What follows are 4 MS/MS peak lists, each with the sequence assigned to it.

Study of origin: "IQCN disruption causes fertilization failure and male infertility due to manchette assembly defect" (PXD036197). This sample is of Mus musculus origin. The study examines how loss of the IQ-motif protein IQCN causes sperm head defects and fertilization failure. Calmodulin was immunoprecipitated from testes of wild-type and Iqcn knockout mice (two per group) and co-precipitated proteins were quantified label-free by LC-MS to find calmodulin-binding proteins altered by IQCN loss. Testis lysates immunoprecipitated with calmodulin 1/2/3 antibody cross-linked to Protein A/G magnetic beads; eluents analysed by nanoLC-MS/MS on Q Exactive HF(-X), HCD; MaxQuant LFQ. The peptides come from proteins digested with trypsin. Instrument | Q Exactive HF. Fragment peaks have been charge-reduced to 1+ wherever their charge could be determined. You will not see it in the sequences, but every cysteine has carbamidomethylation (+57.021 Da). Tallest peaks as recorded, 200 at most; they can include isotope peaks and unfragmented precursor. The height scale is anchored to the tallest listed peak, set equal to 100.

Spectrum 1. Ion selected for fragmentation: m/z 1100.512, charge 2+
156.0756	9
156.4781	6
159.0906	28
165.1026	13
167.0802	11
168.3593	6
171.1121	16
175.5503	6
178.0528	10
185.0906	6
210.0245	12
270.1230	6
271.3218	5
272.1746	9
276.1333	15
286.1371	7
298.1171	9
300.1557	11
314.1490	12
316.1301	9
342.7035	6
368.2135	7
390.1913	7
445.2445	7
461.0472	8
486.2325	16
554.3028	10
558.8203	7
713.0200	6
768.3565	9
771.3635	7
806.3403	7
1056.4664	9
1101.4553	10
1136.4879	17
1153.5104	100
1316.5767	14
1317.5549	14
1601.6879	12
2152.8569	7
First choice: GLEWIGDIYPGSGSTNYNEK [firm]
Formula: C98H142N24O34
Observed mass: 2199.009 Da
Residues the ladder does not order: G1-L2, G6-D7, G11-S14, T15-Y17, N18-K20
Annotation: y3+ = 390.19, y6+ = 768.36, y10+ = 1056.47, y11+ = 1153.51, y12+ = 1316.58, y15+ = 1601.69, b2+ = 171.11, b3+ = 300.16, b4+ = 486.23, b7+ = 771.36, y11-NH3+ = 1136.49, int. IGD = 286.14, int. EW-H2O = 298.12, int. EW = 316.13, W immonium = 159.09

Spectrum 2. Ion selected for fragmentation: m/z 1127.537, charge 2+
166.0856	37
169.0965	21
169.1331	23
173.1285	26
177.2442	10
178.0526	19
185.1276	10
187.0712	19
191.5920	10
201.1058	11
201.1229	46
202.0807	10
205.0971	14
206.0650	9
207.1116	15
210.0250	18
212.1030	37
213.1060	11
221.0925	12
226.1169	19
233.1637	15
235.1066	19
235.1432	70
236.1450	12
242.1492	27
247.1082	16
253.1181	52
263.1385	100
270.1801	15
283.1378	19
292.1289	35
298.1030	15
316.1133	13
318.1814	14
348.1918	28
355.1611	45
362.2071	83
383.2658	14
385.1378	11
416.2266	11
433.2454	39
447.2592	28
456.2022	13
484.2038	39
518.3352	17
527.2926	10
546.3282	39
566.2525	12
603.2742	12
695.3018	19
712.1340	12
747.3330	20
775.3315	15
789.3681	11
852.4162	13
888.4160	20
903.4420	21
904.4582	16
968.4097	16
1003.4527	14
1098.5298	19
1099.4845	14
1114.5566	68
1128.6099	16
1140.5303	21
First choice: YVVALQDNPNPAGEESGFLSF [good]
Formula: C102H148N24O34
Taxon: Mus musculus
Observed mass: 2253.059 Da
Residues the ladder does not order: Y1-V2, Q6-N8, P9-N10, P11-L19
Annotation: y1+ = 166.09, y2+ = 253.12, y11+ = 1140.53, b2+ = 263.14, b3+ = 362.21, b4+ = 433.25, b5+ = 546.33, b8+ = 903.44, b10+ = 1114.56, y2-H2O+ = 235.11, y3-H2O+ = 348.19, a2+ = 235.14, a5+ = 518.34, int. PAG = 226.12, int. VVA = 270.18, int. NPA = 283.14, int. SGF = 292.13, int. GEE-H2O = 298.10, int. GEE = 316.11, int. GFL = 318.18, int. PAGE = 355.16, int. VVAL = 383.27, int. PAGEE = 484.20, int. PNPAGE = 566.25, a2+ isotope = 236.15

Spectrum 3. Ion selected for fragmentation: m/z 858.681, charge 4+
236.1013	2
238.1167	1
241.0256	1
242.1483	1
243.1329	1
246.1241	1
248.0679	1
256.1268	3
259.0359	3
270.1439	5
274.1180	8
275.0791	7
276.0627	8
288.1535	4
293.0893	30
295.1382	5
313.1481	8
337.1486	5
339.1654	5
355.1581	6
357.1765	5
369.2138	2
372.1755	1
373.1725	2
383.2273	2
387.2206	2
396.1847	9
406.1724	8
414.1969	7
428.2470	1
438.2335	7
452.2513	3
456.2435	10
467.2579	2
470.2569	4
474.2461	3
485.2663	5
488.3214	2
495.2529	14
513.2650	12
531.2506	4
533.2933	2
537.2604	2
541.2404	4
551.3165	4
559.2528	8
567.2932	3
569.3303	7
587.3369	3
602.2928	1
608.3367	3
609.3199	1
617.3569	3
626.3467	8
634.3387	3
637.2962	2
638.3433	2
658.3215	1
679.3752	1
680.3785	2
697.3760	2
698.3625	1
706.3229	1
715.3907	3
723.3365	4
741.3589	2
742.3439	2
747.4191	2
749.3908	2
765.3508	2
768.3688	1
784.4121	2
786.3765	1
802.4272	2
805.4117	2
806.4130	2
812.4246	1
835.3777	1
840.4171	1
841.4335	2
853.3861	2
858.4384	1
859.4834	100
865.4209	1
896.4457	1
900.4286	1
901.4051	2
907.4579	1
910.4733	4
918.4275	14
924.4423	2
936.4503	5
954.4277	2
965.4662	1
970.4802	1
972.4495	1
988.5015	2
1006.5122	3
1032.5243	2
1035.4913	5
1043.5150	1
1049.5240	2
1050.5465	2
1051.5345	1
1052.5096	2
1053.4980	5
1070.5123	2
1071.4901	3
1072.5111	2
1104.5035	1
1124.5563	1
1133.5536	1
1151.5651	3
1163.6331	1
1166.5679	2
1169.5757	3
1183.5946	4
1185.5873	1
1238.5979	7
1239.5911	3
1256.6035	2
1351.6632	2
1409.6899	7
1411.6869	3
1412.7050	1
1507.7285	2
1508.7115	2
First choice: TVSSVLQSGFYSLSSLVTVPSSTWPSQTVICN [good]
Formula: C152H239N37O51S
Observed mass: 3430.695 Da
Residues the ladder does not order: T1-S3, S4-L6, G9-F10, L13-T23, P25-V29, C31-N32
Annotation: y2+ = 293.09, y3+ = 406.17, y8+ = 918.43, y9+ = 1104.50, b3+ = 288.15, b6+ = 587.34, b7+ = 715.39, b8+ = 802.43, b10+ = 1006.51, b11+ = 1169.58, b12+ = 1256.60, y2-H2O+ = 275.08, y2-NH3+ = 276.06, y8-NH3+ = 901.41, b3-H2O+ = 270.14, b4-H2O+ = 357.18, b5-H2O+ = 456.24, b6-H2O+ = 569.33, b7-H2O+ = 697.38, b7-NH3+ = 698.36, b8-H2O+ = 784.41, b9-H2O+ = 841.43, b10-H2O+ = 988.50, b11-H2O+ = 1151.57, b12-H2O+ = 1238.60, int. PSQ-H2O = 295.14, int. PSQ = 313.15, int. SSVL = 387.22, int. PSQT = 414.20, int. SVLQ = 428.25, int. PSQTV = 513.27, int. PSQTVI = 626.35, b12-H2O+ isotope = 1239.59

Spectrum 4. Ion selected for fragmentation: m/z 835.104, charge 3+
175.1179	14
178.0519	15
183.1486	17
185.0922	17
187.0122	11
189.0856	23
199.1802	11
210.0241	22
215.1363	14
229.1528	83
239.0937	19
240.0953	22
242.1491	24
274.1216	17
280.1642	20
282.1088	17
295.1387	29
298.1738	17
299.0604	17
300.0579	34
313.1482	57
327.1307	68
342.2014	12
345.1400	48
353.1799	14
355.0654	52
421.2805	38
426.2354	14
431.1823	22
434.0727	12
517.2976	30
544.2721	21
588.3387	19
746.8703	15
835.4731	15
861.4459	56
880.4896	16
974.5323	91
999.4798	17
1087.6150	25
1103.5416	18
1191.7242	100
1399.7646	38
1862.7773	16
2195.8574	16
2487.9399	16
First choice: SSQGAIDPSLFPSQILCLAEQIK selected as M+1 [good]
Formula: C110H180N28O36S
Taxon: Mus musculus
Observed mass: 2502.290 Da (M+1 peak)
Residues the ladder does not order: S1-A5, D7-F11, P12-Q14, C17-L18, E20-K23
Annotation: y4+ = 517.30, y5+ = 588.34, y7+ = 861.45, y8+ = 974.53, y9+ = 1087.62, y12+ = 1399.76, b5+ = 431.18, b6+ = 544.27, b11+ = 1103.54, y6-H2O++ = 342.20, int. GAI = 242.15, int. PSL-H2O = 280.16, int. PSQ-H2O = 295.14, int. PSL = 298.17, int. PSQ = 313.15, int. PSQI = 426.24